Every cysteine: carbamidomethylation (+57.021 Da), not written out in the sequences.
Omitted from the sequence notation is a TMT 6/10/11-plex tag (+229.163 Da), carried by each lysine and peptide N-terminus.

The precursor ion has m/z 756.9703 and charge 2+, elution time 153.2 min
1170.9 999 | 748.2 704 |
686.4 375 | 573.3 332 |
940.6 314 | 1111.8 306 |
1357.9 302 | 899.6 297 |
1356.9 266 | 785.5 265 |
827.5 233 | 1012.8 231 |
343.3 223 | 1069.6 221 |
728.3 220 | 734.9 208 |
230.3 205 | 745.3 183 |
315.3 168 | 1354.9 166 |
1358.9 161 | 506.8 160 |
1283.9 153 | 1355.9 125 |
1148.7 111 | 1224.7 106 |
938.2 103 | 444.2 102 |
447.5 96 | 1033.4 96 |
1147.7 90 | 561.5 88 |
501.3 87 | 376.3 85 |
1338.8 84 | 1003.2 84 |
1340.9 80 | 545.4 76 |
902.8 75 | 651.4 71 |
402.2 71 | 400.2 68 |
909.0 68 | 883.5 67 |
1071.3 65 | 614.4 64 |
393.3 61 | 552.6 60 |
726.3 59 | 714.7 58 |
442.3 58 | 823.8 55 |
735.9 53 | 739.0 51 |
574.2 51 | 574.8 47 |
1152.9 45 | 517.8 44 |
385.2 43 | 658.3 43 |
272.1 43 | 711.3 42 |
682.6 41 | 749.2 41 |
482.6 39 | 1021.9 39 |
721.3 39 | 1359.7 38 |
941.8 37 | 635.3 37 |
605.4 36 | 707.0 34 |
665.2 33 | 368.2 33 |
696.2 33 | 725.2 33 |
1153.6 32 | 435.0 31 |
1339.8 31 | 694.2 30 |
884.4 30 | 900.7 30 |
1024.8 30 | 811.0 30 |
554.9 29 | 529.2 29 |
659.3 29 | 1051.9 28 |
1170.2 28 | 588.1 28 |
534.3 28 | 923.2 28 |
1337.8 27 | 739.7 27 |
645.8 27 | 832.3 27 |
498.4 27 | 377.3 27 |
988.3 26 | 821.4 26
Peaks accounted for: 402.2 y3 | 501.3 y4 | 614.4 y5 | 728.3 y6 | 827.5 y7 | 940.6 y8 | 1069.6 y9 | 1170.9 y10 | 343.3 b1 | 444.2 b2 | 573.3 b3 | 686.4 b4 | 785.5 b5 | 899.6 b6 | 1012.8 b7 | 1111.8 b8 | 1224.7 b9 | 1338.8 b10 | 272.1 y2-NH3 | 385.2 y3-NH3 | 315.3 a1 | 545.4 a3 | 748.2 parent-H2O^2 | 574.2 b3 M+1 | 900.7 b6 M+1 | 941.8 y8 M+1 | 1339.8 b10 M+1
Plausible peptides:
- ITELVNLVINR (0.99)
Mods: only the fixed ones; Elemental formula: C65[13C]4H122N17[15N]O19; Calculated monoisotopic mass: 1511.9238 Da; Share of listed intensity explained: 54%; Bonds covered: 10 of 10; Protein: Vacuolar protein sorting-associated protein 35 (PAPYR_12477, A0ABQ8U1U7); Species: Paratrimastix pyriformis

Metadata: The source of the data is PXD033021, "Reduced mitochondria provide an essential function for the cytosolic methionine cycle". Taxonomy: Paratrimastix pyriformis. Conditions of this sample: material: cells; tmt channels: differential centrifugation subcellular fractions (LOPIT). The digestion used trypsin. Acquisition details: instrument Orbitrap Fusion, fragmentation CID. MS2 resolution: low (0.5 m/z tolerance).